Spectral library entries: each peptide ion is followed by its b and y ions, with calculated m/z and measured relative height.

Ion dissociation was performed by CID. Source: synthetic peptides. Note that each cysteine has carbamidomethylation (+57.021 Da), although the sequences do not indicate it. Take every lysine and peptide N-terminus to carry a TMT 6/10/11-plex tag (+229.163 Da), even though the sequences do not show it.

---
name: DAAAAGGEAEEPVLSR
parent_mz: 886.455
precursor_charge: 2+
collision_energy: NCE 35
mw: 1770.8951
mass_to_charge: [345.197, 375.235, 416.234, 487.271, 558.308, 571.356, 572.286, 629.346, 686.367, 700.399, 714.360, 743.389, 829.441, 872.431, 900.479, 943.468, 1029.521, 1072.511, 1086.543, 1143.564, 1201.553, 1214.601, 1285.638, 1356.675, 1397.675, 1427.713, 1510.759]
i: [37, 6, 41, 67, 59, 100, 26, 48, 28, 31, 2, 13, 15, 33, 33, 15, 7, 37, 19, 72, 69, 35, 50, 15, 7, 31, 6]
ion: ["b1", "y3", "b2", "b3", "b4", "y5", "y11^2+", "b5", "b6", "y6", "y15^2+", "b7", "y7", "b8", "y8", "b9", "y9", "b10", "y10", "y11", "b11", "y12", "y13", "y14", "b13", "y15", "b14"]

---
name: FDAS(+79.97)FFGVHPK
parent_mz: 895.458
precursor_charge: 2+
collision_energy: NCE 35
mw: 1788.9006
mass_to_charge: [376.276, 377.239, 473.328, 492.266, 563.303, 610.387, 649.828, 659.297, 707.342, 709.456, 730.301, 766.477, 877.369, 913.546, 1024.438, 1060.614, 1081.459, 1180.528, 1227.612, 1298.650, 1317.587, 1413.677, 1414.639]
i: [20, 8, 100, 43, 15, 23, 3, 2, 23, 7, 4, 21, 18, 10, 10, 22, 3, 15, 4, 11, 28, 1, 4]
ion: ["y1", "b1", "y2", "b2", "b3", "y3", "y9^2+", "b9^2+", "y10^2+", "y4", "b4", "y5", "b5", "y6", "b6", "y7", "b7", "b8", "y8", "y9", "b9", "y10", "b10"]

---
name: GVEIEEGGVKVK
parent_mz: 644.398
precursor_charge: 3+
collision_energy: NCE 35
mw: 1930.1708
mass_to_charge: [287.192, 376.276, 386.260, 416.805, 466.339, 475.344, 494.850, 515.303, 523.360, 587.882, 628.387, 652.403, 708.945, 728.924, 757.429, 773.466, 778.458, 823.000, 832.602, 943.493, 988.692, 1000.515, 1045.713, 1099.583, 1174.756, 1303.799]
i: [8, 26, 11, 18, 8, 18, 14, 27, 100, 55, 11, 15, 44, 53, 32, 20, 21, 6, 11, 5, 3, 9, 6, 6, 3, 3]
ion: ["b1", "y1", "b2", "y3^2+", "y4^2+", "y2", "y5^2+", "b3", "y6^2+", "y7^2+", "b4", "y8^2+", "y9^2+", "b10^2+", "b5", "y10^2+", "b11^2+", "y11^2+", "y3", "b7", "y5", "b8", "y6", "b9", "y7", "y8"]

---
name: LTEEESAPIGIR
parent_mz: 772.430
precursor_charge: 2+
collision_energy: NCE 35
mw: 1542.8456
mass_to_charge: [288.203, 343.254, 345.224, 444.302, 458.309, 555.361, 573.345, 626.398, 702.387, 713.430, 831.430, 842.473, 918.462, 971.516, 989.499, 1086.552, 1100.558, 1199.636, 1201.606, 1256.657, 1369.741]
i: [1, 40, 5, 19, 2, 44, 44, 20, 51, 87, 63, 51, 39, 97, 89, 5, 30, 24, 100, 23, 27]
ion: ["y2", "b1", "y3", "b2", "y4", "y5", "b3", "y6", "b4", "y7", "b5", "y8", "b6", "y9", "b7", "b8", "y10", "b9", "y11", "b10", "b11"]

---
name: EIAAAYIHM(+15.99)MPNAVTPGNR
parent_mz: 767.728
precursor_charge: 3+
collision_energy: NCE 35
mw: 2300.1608
mass_to_charge: [359.213, 443.236, 463.246, 472.297, 528.766, 543.334, 544.284, 549.811, 602.284, 614.371, 623.329, 643.352, 670.814, 685.408, 688.849, 714.389, 727.356, 737.375, 794.397, 808.887, 828.432, 829.915, 844.406, 848.472, 879.924, 915.443, 925.485, 929.973, 961.556, 971.985, 1007.010, 1056.526, 1064.032, 1098.615, 1203.561, 1340.620, 1376.690]
i: [4, 26, 11, 4, 4, 7, 19, 67, 7, 7, 78, 15, 22, 22, 67, 19, 22, 22, 11, 7, 11, 15, 4, 44, 26, 15, 100, 15, 56, 11, 7, 37, 19, 4, 11, 4, 33]
ion: ["b1", "y4", "y9^2+", "b2", "y10^2+", "b3", "y5", "b8^2+", "y11^2+", "b4", "b9^2+", "y6", "y12^2+", "b5", "b10^2+", "y7", "y13^2+", "b11^2+", "b12^2+", "y14^2+", "y8", "b13^2+", "y15^2+", "b6", "y16^2+", "y17^2+", "y9", "b15^2+", "b7", "y18^2+", "b17^2+", "y10", "b18^2+", "b8", "y11", "y12", "b10"]

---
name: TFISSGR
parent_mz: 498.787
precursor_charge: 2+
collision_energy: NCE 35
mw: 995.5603
mass_to_charge: [175.119, 232.140, 260.148, 319.172, 331.218, 333.682, 406.204, 478.286, 519.289, 591.370, 666.357, 678.402, 765.434, 822.456]
i: [29, 7, 2, 8, 40, 2, 32, 97, 36, 100, 82, 75, 41, 59]
ion: ["y1", "y2", "y5^2+", "y3", "b1", "y6^2+", "y4", "b2", "y5", "b3", "y6", "b4", "b5", "b6"]

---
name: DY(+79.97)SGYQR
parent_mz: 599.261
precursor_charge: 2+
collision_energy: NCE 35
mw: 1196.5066
mass_to_charge: [175.119, 303.178, 345.197, 427.166, 466.241, 523.262, 588.227, 610.294, 675.259, 732.280, 853.324, 895.344, 1023.402]
i: [17, 25, 47, 3, 28, 15, 8, 11, 15, 89, 53, 100, 94]
ion: ["y1", "y2", "b1", "y6^2+", "y3", "y4", "b2", "y5", "b3", "b4", "y6", "b5", "b6"]

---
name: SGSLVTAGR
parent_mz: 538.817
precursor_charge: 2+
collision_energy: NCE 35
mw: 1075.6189
mass_to_charge: [175.119, 232.140, 303.178, 317.202, 374.224, 404.225, 461.256, 503.294, 574.340, 616.378, 673.408, 703.410, 760.431, 774.456, 845.493, 902.514]
i: [16, 4, 8, 18, 7, 15, 26, 16, 78, 15, 100, 13, 47, 60, 40, 49]
ion: ["y1", "y2", "y3", "b1", "b2", "y4", "b3", "y5", "b4", "y6", "b5", "y7", "y8", "b6", "b7", "b8"]